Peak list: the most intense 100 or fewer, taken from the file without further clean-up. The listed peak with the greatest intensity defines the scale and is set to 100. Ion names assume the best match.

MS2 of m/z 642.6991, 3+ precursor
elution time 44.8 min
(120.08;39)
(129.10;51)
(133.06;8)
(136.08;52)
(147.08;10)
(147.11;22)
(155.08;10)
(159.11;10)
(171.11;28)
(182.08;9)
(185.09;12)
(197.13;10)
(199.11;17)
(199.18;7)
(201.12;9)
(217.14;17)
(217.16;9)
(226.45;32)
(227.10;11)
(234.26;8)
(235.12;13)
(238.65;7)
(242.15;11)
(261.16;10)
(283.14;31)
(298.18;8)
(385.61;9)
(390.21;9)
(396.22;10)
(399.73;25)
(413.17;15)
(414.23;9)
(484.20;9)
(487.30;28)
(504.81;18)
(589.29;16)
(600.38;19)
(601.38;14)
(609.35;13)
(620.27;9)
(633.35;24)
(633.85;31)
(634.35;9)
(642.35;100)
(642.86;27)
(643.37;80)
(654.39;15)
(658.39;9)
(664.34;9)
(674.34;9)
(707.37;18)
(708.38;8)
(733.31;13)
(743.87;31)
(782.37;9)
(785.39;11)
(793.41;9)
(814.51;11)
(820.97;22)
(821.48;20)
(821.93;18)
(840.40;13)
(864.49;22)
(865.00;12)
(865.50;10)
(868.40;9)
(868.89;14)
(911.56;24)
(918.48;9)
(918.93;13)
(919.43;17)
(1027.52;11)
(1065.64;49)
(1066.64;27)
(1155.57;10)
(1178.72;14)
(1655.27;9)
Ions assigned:
487.30 → y5
600.38 → y6 +L
814.51 → y8 +TL
911.56 → y9 +P
504.81 → y10^2+ +P
1065.64 → y11 +G
1178.72 → y12 +I
658.39 → y13^2+ +H
820.97 → y16^2+ +PEV
864.49 → y17^2+ +S
199.11 → b2 +TP
171.11 → a2
601.38 → y6 13C
821.48 → y16^2+ 13C
865.00 → y17^2+ 13C
865.50 → y17^2+ 13C2
1066.64 → y11 13C
Assignment: TPSPEVHIGPPTLLGVGVR
Reliability: firm, 99%
Mods: none
Calculated mass: 1925.0734 Da
Precursor mass error: +1.0 ppm
Bond coverage: 10 of 18
Measured neutral mass: 1925.075 Da

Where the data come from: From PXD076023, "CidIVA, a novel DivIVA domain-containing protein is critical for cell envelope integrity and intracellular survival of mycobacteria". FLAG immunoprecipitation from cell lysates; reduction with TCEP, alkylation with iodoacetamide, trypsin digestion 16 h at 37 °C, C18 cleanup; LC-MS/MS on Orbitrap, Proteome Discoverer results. Experimental condition: organism: Mycobacterium smegmatis; material: cell lysate immunoprecipitate; treatment: anti-FLAG pull-down; time: 12 h growth. Digested with trypsin. Recorded with HCD fragmentation (instrument: orbitrap).